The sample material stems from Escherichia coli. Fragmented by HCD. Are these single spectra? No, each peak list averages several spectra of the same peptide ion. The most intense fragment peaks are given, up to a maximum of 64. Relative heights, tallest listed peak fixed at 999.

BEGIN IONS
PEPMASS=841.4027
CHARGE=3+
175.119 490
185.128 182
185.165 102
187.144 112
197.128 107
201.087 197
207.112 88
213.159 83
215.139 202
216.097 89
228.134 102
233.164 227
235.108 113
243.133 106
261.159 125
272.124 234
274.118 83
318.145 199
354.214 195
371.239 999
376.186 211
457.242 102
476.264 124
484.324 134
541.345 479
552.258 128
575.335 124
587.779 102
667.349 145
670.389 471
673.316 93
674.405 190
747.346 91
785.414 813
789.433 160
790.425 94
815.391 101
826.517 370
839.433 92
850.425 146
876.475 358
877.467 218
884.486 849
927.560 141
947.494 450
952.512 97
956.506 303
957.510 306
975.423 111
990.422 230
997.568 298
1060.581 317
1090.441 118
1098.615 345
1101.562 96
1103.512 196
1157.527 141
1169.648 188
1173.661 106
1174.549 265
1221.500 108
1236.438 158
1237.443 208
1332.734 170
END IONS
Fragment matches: 175.119 y1, 947.494 y9, 876.475 y8, 1060.581 y10, 272.124 b3, 877.467 y8 13C, 1237.443 b12 13C, 201.087 b2, 674.405 y6, 789.433 y7, 1236.438 b12, 476.264 y4, 575.335 y5, 1173.661 y11, 790.425 y7 13C, 274.118 internal-AVC
Putative IDs: {"AEAVCSQDAMDDIILASDVVMVAR": "99%"}
Elemental formula: C104H176N28O38S3
Monoisotopic mass: 2521.1862 Da
Intensity explained: 25%
Bonds covered: 12 of 23
Species: Escherichia coli
Order not fixed by the main ion series: A1-E2, V4-D12, M21-A23